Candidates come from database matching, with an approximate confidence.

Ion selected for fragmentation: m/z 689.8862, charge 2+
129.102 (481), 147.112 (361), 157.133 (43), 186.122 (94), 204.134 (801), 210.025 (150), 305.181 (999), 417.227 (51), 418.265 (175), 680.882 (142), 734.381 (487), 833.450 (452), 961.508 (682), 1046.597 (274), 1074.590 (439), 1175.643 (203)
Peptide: VRSEYVVQITGK
P(correct): 99%
Mods: none
Monoisotopic mass: 1377.7616 Da
Precursor error: -2.7 ppm
Protein: Aspartate--tRNA(Asp/Asn) ligase (aspS, Q88NJ4)
Organism: Pseudomonas putida
Observed mass: 1377.758 Da
Fragment ions:
mz,ion
147.112,y1
204.134,y2
305.181,y3
418.265,y4
734.381,b6
833.450,b7
417.227,b7²⁺
961.508,b8
1074.590,b9
1175.643,b10
129.102,y1-H2O
186.122,y2-H2O
1046.597,a9
680.882,prec-H2O²⁺

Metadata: The sample is from Pseudomonas putida KT2440. Recorded for this sample: strain: PaW85 (KT2440 isogenic); material: whole cells; genotype: wild type; medium: M9 glucose + casamino acids; time: mid-log phase. Protein digestion was performed with trypsin. Instrument of acquisition: LTQ Orbitrap XL.